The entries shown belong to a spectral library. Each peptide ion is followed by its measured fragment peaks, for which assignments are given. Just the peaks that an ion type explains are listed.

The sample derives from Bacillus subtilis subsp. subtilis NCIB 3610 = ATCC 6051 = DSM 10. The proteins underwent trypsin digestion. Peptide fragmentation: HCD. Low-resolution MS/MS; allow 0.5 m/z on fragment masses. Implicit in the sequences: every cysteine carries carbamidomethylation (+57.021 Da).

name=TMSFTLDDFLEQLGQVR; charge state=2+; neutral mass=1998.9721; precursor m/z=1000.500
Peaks
205.13 | 54 a2
215.07 | 11 b2-18
233.15 | 59 b2
274.17 | 29 y2
302.15 | 53 b3-18
320.19 | 37 b3
402.26 | 23 y3
449.16 | 29 b4-18
459.20 | 100 y4
460.28 | 37 y4 M+1
467.17 | 9 b4
550.12 | 15 b5-18
568.21 | 9 b5
572.29 | 48 y5
573.30 | 18 y5 M+1
700.32 | 62 y6
701.38 | 30 y6 M+1
812.36 | 11 y7-17
829.38 | 81 y7
942.42 | 51 y8
1089.57 | 35 y9
$$$$
Est. probability: 99%

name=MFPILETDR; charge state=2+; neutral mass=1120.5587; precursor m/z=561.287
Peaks
251.13 | 79 a2
279.08 | 15 b2
290.10 | 2 y2
376.17 | 2 b3
391.17 | 10 y3
392.14 | 2 y3 M+1
422.29 | 100 y7^2+
495.91 | 6 y8^2+
520.16 | 21 y4
521.19 | 3 y4 M+1
633.23 | 85 y5
634.24 | 20 y5 M+1
746.29 | 24 y6
747.33 | 8 y6 M+1
826.31 | 2 y7-17
843.39 | 92 y7
844.44 | 26 y7 M+1
990.42 | 4 y8
991.50 | 2 y8 M+1
$$$$
Est. probability: 99%